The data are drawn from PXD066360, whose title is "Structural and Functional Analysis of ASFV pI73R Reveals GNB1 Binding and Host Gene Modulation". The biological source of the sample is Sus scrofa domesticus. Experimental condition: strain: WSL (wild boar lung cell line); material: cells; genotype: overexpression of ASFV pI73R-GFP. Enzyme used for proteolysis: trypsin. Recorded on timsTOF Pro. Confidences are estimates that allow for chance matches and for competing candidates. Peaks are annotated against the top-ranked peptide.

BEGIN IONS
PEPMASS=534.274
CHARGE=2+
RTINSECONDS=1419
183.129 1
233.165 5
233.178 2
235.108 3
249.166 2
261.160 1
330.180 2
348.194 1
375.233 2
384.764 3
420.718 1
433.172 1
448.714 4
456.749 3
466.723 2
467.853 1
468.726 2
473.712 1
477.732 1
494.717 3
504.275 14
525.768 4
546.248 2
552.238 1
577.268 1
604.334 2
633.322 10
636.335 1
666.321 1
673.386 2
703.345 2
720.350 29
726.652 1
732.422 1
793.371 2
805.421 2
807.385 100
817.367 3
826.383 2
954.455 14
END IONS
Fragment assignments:
- 375.233: y3
- 504.275: y4
- 633.322: y5
- 720.350: y6
- 807.385: y7
- 954.455: y8
- 477.732: y8^2
- 261.160: b2
- 348.194: b3
- 468.726: y8-H2O^2
- 330.180: b3-H2O
- 233.165: a2
- 525.768: precursor-NH3^2
- 235.108: internal FS
Peptide: LFSSEELSR, probability 99%
Cleavages seen: 6 of 8; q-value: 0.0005; Order not fixed by the main ion series: L7-R9